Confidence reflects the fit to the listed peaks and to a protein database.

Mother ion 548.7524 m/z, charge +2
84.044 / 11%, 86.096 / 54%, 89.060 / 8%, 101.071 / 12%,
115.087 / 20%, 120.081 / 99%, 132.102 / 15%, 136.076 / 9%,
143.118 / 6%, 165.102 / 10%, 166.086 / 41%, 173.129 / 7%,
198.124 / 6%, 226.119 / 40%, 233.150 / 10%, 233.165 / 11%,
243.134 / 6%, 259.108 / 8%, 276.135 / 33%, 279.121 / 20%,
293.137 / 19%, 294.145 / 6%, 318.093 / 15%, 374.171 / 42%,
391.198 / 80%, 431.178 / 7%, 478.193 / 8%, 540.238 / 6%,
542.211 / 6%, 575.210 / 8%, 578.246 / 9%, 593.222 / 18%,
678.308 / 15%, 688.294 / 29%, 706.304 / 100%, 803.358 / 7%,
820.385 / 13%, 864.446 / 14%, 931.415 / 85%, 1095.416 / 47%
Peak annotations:
- 84.04: immonium Q-NH3
- 86.10: immonium L/I
- 101.07: immonium Q
- 120.08: immonium F
- 166.09: y1
- 198.12: PQ-CO internal
- 226.12: PQ internal
- 259.11: b2-NH3
- 276.14: b2
- 294.15: y2
- 318.09: SDD internal
- 374.17: y3-NH3
- 391.20: y3
- 431.18: SDDL internal
- 478.19: b4
- 540.24: prec-NH3++
- 575.21: b5-H2O
- 593.22: b5
- 678.31: a6
- 688.29: b6-H2O
- 706.30: b6
- 803.36: b7
- 931.42: b8
ID: FQSDDLPQF (99%)
Chemical formula: C50H69N11O17
Calculated monoisotopic mass: 1095.4873 Da
Share of listed intensity explained: 76%
Backbone bonds with an ion: 6 of 8
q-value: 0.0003
Protein: Stonin-1 (STON1, Q9Y6Q2)
Protein's organism: Homo sapiens
Measured neutral mass: 1095.490 Da

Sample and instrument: Species: Homo sapiens. Sample details: run type: fraction series; strain: SK-N-MC expressing HLA-A*02:01; material: cells; health: Ewing sarcoma; treatment: untreated; extract: HLA class I peptides (bb7.2 immunoprecipitation); fraction: 3. Protease: none. These spectra were measured on Orbitrap Fusion.